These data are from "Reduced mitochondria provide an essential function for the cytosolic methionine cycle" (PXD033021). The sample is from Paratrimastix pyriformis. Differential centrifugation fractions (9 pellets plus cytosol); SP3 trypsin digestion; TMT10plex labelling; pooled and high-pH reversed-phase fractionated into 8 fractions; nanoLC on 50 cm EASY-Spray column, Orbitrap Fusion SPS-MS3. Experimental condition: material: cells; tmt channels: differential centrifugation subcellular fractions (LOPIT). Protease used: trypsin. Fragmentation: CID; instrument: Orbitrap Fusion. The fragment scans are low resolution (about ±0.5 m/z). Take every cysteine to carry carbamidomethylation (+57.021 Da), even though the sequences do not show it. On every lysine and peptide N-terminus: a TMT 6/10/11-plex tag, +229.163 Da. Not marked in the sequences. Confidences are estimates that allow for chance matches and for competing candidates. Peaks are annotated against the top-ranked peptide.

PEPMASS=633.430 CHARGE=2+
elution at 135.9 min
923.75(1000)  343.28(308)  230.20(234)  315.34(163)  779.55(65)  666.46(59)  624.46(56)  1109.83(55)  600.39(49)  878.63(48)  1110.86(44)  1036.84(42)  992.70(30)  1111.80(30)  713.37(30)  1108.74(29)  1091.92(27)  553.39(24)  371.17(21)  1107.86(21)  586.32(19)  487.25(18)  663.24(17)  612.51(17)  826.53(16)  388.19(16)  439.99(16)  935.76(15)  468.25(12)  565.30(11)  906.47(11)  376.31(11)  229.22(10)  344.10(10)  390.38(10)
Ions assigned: 388.19 -> y4 | 600.39 -> y6 | 713.37 -> y7 | 923.75 -> y9 | 343.28 -> b1 | 553.39 -> b3 | 666.46 -> b4 | 779.55 -> b5 | 878.63 -> b6 | 992.70 -> b8 | 1091.92 -> b9 | 371.17 -> y4-NH3 | 315.34 -> a1 | 624.46 -> parent-H2O^2+
Assignment: LPLILVGGVR, probability 99%
Modified residues: only the fixed ones
Elemental formula: C57[13C]4H109N14[15N]O13
Calculated monoisotopic mass: 1264.8434 Da
Intensity explained: 74%
Backbone bonds with an ion: 7 of 9
Protein match: NADH:flavin oxidoreductase (PAPYR_9173, A0ABQ8UEL7)
Protein positions: 388-397